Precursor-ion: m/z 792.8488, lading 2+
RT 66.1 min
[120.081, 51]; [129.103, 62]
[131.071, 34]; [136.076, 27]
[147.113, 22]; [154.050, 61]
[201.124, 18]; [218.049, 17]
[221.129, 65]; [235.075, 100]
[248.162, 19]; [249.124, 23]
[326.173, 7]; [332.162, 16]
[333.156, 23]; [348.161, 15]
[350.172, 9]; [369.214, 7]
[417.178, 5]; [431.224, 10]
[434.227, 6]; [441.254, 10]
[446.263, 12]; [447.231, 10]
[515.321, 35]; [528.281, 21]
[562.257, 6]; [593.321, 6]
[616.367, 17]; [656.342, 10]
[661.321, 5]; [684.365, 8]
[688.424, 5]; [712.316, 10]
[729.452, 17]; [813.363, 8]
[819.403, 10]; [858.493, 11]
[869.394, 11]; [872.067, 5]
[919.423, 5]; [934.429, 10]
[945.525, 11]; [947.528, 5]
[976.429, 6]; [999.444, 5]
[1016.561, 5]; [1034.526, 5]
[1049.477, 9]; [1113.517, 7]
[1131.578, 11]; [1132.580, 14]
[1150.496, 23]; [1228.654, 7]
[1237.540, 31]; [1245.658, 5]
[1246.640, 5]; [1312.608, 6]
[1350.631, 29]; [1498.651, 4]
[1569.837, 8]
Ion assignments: 147.11 (y1 +K), 441.25 (y3 +FF), 528.28 (y4 +S), 656.34 (y5 +Q), 819.40 (y6 +Y), 934.43 (y7 +D), 1049.48 (y8 +D), 1150.50 (y9 +T), 1237.54 (y10 +S), 1350.63 (y11 +L), 235.08 (b2 +SM[Oxidation]), 348.16 (b3 +L), 129.10 (y1-H2O), 417.18 (b4-H2O), 120.08 (Imm-F), 136.08 (Imm-Y)
Match: SM[Oxidation]LSTDDYQSFFK
Conf.: near certain, 99%
PTMs: oxidation on M2
Theoretical neutral mass: 1583.6814 Da
Precursor error: +1.1 ppm
Intensity explained: 42%
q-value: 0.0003
Protein's organism: Plasmodium falciparum
Measured neutral mass: 1583.683 Da
Order not shown by the fragments: S1-M2

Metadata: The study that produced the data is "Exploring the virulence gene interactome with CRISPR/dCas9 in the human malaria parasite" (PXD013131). Taxon: Plasmodium falciparum 3D7. The peptides come from proteins digested with trypsin. The peptide ions were fragmented by HCD; the mass spectrometer was Q Exactive HF-X.